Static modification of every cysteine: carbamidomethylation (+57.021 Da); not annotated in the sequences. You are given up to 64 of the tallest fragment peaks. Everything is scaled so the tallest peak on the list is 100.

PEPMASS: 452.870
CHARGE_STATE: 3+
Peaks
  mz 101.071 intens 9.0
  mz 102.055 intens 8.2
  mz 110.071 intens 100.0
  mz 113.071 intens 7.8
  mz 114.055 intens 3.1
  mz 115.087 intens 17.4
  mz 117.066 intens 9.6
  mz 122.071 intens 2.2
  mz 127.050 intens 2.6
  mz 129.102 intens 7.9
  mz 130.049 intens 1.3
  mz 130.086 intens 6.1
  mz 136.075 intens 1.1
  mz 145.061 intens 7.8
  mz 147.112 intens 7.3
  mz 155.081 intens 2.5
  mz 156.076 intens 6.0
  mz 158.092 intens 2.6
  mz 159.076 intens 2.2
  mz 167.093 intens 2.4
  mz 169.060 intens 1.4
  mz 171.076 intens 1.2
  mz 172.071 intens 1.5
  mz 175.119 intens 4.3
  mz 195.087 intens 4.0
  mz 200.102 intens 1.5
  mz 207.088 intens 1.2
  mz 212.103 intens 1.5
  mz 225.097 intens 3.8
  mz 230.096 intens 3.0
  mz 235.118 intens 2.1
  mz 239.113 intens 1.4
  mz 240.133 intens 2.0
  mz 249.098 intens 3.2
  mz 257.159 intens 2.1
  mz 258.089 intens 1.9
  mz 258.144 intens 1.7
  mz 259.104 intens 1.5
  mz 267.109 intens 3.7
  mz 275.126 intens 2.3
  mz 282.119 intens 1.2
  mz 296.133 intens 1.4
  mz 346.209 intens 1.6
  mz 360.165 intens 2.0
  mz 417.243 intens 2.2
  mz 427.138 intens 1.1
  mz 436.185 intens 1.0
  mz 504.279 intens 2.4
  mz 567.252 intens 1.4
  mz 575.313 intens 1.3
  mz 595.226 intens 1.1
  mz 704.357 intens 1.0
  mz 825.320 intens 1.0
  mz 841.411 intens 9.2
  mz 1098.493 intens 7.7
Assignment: SGNPCHEASAAQK
Chance of being right: 0.99
Runners-up: none
Formula: C53H85N19O21S | Calculated monoisotopic mass: 1355.5888 Da | Explained intensity: 73% | Cleavages seen: 9 of 12 | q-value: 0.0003 | Cleavage: one end was not made by the enzyme | Order not fixed by the main ion series: S1-G2, P4-C5, A11-Q12
Peaks accounted for:
101.071: Imm-Q
102.055: Imm-E
110.071: Imm-H
117.066: a2
127.050: b2-18
129.102: y1-18
130.086: y1-17
145.061: b2
147.112: y1
159.076: internal AS
172.071: internal GN
200.102: internal AQ
212.103: internal NP
230.096: internal PC-28
239.113: internal HE-28
249.098: internal HE-18
257.159: y2-18
258.089: internal PC
258.144: y2-17
259.104: b3
267.109: internal HE
346.209: y3
417.243: y4
427.138: internal CHE
504.279: y5
575.313: y6
595.226: internal PCHEA
704.357: y7
841.411: y8
1098.493: y10

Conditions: organism=Homo sapiens. Recorded for this sample: material: eccrine sweat; clinical group: healthy. Digestion: trypsin. Run on Q Exactive Plus. Where isotope peaks gave a fragment's charge, it was converted to its singly charged m/z.